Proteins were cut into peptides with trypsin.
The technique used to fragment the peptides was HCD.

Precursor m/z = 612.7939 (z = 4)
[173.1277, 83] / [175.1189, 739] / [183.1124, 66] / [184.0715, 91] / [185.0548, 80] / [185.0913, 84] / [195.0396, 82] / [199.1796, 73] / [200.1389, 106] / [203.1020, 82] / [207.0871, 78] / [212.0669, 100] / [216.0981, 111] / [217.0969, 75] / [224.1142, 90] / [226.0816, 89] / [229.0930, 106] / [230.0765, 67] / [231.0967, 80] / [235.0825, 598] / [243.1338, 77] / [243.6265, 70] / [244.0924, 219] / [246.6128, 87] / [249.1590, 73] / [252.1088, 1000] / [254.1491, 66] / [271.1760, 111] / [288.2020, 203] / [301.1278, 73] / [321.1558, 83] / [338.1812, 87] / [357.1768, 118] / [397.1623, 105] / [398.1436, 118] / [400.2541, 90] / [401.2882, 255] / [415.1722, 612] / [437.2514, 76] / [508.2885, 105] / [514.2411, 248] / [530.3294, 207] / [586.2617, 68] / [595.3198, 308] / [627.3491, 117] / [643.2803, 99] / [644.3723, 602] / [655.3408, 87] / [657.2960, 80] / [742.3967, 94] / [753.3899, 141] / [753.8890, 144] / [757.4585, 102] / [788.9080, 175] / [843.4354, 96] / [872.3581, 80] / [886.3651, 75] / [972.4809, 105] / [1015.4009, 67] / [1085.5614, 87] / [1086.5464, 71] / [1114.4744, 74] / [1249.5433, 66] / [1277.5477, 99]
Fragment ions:
| m/z | ion |
|---|---|
| 175.1189 | y1+ |
| 216.0981 | NE-CO internal |
| 224.1142 | a2+ |
| 226.0816 | NE-H2O internal |
| 230.0765 | GGD internal |
| 235.0825 | b2-NH3+ |
| 243.1338 | EL internal |
| 244.0924 | NE internal |
| 252.1088 | b2+ |
| 271.1760 | y2-NH3+ |
| 288.2020 | y2+ |
| 301.1278 | HY internal |
| 357.1768 | INE internal |
| 397.1623 | b3-H2O+ |
| 398.1436 | b3-NH3+ |
| 401.2882 | y3+ |
| 415.1722 | b3+ |
| 514.2411 | b4+ |
| 530.3294 | y4+ |
| 627.3491 | y5-NH3+ |
| 643.2803 | b5+ |
| 644.3723 | y5+ |
| 753.3899 | y12++ |
| 753.8890 | y12++ 13C |
| 757.4585 | y6+ |
| 788.9080 | y13++ |
| 872.3581 | b8+ |
Likeliest peptide: NHYVEGGDAGNREEYINELIR
Reliability: 99%
Next best: none in contention
Modifications: none; Molecular formula: C104H158N32O37; Explained intensity: 66%; Cleavages seen: 12 of 20; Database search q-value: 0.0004; Precursor neutral mass: 2447.146 Da; Stretches of unproven order: N1-H2, G6-D8, G10-Y15